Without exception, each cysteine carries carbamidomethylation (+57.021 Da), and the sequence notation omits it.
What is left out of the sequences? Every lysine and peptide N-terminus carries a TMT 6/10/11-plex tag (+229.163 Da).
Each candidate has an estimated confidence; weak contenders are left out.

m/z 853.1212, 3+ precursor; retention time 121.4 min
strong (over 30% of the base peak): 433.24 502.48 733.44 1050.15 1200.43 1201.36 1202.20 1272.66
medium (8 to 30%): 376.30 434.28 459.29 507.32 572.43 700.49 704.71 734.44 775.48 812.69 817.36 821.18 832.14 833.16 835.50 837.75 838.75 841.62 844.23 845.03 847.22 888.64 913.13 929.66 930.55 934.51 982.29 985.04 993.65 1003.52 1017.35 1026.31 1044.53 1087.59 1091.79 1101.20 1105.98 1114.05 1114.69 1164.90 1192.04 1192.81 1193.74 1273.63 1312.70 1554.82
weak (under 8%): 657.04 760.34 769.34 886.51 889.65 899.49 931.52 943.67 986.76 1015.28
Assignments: 376.30 (y1 +K), 507.32 (y2 +M), 733.44 (y4 +PE), 1003.52 (y6 +NR), 502.48 (y6 2+), 812.69 (y11 2+), 929.66 (y13 2+ +SF), 1050.15 (y15 2+ +LQ), 1114.05 (y16 2+ +Q), 459.29 (b2 +TQ), 572.43 (b3 +L), 700.49 (b4 +Q), 934.51 (b6 +SF), 1312.70 (b9 +SQY), 1554.82 (b11 +IE), 913.13 (b13 2+ +NR), 1026.31 (b15 2+ +PE), 1091.79 (b16 2+ +M), 704.71 (y9 2+ or b10-H2O 2+), 993.65 (y14 2+ or a7), 847.22 (precursor-H2O 3+), 734.44 (y4 13C)
Proposed sequence: TQLQSFSQYIENRPEMK
Chance of being right: 99%
Mods: only the fixed ones
Molecular formula: C107[13C]8H183N27[15N]2O34S
Calculated monoisotopic mass: 2556.3412 Da
Bonds covered: 10 of 16
Source protein: EH domain-binding protein 1 (EHBP1, Q8NDI1)
Species: Homo sapiens
Order not shown by the fragments: S5-F6, S7-Y9, I10-E11, N12-R13, P14-E15

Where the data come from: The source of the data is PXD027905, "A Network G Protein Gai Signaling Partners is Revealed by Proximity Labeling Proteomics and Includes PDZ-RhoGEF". Sample from Homo sapiens. Reduction with DTT, chloroacetamide alkylation, trypsin digestion, C18 desalting, TMT10plex labeling, pooled, high-pH reversed-phase fractionation into 8 fractions; nano-LC C18 50 cm, Orbitrap Fusion, multinotch SPS-MS3 quantitation. Digestion enzyme: trypsin. Run on Orbitrap Fusion, fragmented with CID. Fragment tolerance: 0.5 m/z.